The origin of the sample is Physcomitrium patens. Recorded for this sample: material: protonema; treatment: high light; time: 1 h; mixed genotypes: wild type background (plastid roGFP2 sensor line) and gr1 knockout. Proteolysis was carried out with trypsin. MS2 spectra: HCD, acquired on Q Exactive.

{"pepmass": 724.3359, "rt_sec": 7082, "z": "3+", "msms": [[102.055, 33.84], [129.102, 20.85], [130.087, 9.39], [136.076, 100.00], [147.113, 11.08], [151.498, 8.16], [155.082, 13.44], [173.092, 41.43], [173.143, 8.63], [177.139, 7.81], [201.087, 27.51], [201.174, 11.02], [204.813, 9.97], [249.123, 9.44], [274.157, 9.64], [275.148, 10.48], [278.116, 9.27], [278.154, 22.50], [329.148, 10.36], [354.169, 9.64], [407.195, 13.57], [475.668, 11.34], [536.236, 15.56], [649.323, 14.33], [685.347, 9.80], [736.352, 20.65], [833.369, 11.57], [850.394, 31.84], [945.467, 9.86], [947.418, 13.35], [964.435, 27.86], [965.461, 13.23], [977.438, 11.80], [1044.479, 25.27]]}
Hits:
  AEQDKLTEEYNNSLEEMK | 0.99
PTMs: none
Calculated mass: 2169.9736 Da
Backbone bonds with an ion: 12 of 17
Source protein: Uncharacterized protein (LOC112293625, A9SIC8)
Protein positions: 199-216
Species: Physcomitrium patens
Peak identities:
136.076,imm. Y
173.092,a2
102.055,imm. E
850.394,y7
964.435,y8
201.087,b2
1044.479,b9
278.154,y2
129.102,y1-H2O
736.352,y6
536.236,y4
649.323,y5
407.195,y3
947.418,b16++
977.438,y16-NH3++
833.369,y7-NH3
147.113,y1
329.148,b3
685.347,b6
130.087,y1-NH3